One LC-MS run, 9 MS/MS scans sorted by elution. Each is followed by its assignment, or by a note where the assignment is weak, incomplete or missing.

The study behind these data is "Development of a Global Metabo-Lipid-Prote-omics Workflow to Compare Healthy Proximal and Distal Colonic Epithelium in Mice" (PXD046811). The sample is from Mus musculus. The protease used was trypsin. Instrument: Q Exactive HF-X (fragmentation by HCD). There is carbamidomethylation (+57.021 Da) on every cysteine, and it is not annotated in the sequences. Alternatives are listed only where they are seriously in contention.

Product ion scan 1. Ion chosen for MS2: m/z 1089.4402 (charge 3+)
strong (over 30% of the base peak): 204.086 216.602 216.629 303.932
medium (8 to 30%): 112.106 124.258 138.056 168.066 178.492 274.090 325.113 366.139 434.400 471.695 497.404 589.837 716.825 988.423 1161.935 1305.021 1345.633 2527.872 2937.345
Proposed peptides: unidentified

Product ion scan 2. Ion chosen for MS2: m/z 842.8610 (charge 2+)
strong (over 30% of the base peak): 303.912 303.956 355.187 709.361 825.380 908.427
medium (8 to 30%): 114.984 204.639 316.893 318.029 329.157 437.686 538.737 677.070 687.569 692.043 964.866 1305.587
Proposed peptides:
- RDEECSELSM[Oxidation]VADK: possible, 50%
Fragment matches: 908.427 y8

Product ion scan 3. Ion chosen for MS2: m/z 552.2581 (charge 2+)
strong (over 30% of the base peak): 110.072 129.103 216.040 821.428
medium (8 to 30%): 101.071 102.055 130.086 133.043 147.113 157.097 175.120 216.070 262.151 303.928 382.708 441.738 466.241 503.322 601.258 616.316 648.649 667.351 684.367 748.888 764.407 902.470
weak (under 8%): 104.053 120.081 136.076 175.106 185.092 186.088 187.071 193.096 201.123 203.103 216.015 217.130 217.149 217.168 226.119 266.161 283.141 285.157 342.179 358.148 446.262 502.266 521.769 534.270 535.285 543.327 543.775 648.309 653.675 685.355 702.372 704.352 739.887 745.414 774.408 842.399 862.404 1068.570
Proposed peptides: unassigned

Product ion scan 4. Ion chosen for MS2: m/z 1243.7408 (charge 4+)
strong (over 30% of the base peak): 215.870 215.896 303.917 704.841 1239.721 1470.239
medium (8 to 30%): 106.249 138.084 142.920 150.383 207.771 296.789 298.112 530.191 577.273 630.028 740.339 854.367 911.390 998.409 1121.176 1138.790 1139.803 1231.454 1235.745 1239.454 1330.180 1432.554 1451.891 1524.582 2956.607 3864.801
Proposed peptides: unassigned

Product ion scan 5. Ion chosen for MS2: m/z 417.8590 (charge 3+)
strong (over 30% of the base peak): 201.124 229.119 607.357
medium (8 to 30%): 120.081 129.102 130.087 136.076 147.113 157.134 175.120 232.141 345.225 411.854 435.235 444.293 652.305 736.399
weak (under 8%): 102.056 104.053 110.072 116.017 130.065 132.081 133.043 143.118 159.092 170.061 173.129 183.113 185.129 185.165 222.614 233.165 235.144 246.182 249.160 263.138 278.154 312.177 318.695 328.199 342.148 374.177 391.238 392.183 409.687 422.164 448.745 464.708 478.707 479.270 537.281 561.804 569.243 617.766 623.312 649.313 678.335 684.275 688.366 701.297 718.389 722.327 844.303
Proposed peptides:
- QWRDDCLMK: probable, 85%
Modifications: only the fixed ones
Protein match: Lambda-crystallin homolog (Cryl1, Q99KP3)
Residues: 300-308
Taxon: Mus musculus
Fragment matches: 104.053 imm M, 129.102 y1-H2O, 130.087 y1-NH3, 133.043 imm C(cam), 147.113 y1, 159.092 imm W, 278.154 y2, 342.148 b5-H2O^2, 391.238 y3, 411.854 precursor-H2O^3, 422.164 b6-H2O^2, 478.707 b7-H2O^2, 569.243 b4-NH3, 684.275 b5-NH3, 701.297 b5, 844.303 b6-NH3

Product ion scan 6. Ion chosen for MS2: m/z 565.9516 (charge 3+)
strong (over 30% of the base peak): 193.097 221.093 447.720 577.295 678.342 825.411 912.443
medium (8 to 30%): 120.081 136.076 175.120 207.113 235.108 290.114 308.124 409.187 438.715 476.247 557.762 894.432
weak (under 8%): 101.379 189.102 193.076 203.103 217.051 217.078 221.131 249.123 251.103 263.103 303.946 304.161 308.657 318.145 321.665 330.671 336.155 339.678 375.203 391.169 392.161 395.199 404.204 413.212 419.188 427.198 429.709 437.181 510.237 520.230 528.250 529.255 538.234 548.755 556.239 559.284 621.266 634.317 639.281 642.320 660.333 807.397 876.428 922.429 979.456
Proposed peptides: no confident match
Some peaks fit a peptide that may have been co-isolated: GYSFTTTAER (2+, m/z 566.77): 175.120 y1, 221.093 b2, 304.161 y2, 308.124 b3, 476.247 y4, 556.239 b5, 577.295 y5, 678.342 y6, 825.411 y7, 912.443 y8

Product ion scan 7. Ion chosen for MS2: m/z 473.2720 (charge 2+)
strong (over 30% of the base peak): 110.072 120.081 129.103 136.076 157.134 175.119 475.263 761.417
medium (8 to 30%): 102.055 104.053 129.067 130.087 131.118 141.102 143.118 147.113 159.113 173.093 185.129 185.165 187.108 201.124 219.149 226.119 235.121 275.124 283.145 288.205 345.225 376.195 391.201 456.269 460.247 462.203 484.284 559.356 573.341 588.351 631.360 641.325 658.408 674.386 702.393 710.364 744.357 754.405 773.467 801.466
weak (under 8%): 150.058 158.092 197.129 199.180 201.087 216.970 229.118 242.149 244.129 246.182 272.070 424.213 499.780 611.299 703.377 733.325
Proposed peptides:
- TALEREVK: unlikely, 30%
Fragment matches: 102.055 imm E, 129.103 y1-H2O, 130.087 y1-NH3, 147.113 y1, 173.093 b2, 246.182 y2, 773.467 y6

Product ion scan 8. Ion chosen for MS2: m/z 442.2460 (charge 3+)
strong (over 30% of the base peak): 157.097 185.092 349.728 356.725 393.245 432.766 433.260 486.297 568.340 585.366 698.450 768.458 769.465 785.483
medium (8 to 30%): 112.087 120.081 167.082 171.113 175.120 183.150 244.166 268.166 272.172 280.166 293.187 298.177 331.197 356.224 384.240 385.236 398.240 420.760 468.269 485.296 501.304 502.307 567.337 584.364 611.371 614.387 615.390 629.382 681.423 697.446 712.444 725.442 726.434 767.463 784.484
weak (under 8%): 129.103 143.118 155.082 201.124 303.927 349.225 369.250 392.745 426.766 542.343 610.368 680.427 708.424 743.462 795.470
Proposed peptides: no reliable match

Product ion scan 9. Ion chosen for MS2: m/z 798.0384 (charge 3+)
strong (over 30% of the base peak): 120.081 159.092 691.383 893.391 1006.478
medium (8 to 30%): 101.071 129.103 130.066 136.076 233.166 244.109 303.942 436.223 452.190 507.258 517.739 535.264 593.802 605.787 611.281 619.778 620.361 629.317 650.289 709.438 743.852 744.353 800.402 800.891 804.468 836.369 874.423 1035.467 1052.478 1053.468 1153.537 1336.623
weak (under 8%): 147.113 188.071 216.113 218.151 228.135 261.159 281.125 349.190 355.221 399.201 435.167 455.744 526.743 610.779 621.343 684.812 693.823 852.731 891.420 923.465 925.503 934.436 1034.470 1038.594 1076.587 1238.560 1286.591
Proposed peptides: unassigned